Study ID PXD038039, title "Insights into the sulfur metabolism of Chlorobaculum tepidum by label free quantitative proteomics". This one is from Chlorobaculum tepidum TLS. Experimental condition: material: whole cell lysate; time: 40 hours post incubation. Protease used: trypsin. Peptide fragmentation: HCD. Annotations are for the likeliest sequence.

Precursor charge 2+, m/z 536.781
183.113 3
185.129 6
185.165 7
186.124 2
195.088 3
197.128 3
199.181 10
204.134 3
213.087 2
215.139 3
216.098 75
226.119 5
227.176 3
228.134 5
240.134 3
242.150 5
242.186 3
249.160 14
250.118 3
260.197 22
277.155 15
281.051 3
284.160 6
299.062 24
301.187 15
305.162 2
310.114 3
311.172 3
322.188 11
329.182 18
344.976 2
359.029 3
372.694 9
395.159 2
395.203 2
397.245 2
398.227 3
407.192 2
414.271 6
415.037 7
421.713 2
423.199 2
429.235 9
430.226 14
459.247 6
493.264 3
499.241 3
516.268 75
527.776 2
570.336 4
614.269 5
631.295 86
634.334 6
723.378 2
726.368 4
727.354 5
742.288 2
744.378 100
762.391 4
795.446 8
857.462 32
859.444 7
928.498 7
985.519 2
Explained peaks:
| m/z | ion |
|---|---|
| 322.188 | y2 +FR |
| 459.247 | y3 +H |
| 516.268 | y4 +G |
| 631.295 | y5 +D |
| 744.378 | y6 +L |
| 372.694 | y6²⁺ |
| 857.462 | y7 +L |
| 429.235 | y7²⁺ |
| 928.498 | y8 +A |
| 985.519 | y9 +G |
| 493.264 | y9²⁺ |
| 216.098 | b3 +SGA |
| 329.182 | b4 +L |
| 305.162 | y2-NH3 |
| 499.241 | y4-NH3 |
| 614.269 | y5-NH3 |
| 726.368 | y6-H2O |
| 727.354 | y6-NH3 |
| 311.172 | b4-H2O |
| 301.187 | a4 |
| 527.776 | parent-H2O²⁺ |
| 185.129 | internal AL |
| 195.088 | internal GH |
| 199.181 | internal LL-CO |
| 227.176 | internal LL |
| 242.150 | internal GAL |
| 310.114 | internal DGH |
| 423.199 | internal LDGH |
Suggested sequence: SGALLDGHFR - 99%
Modifications: none | Calculated mass: 1071.5461 Da | Matched intensity: 71% | Backbone bonds with an ion: 8 of 9 | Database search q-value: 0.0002 | Protein match: Orotate phosphoribosyltransferase (pyrE, Q8KG85) | Residues: 5-14 | Protein's organism: Chlorobaculum tepidum | Cleavage: one end was not made by the enzyme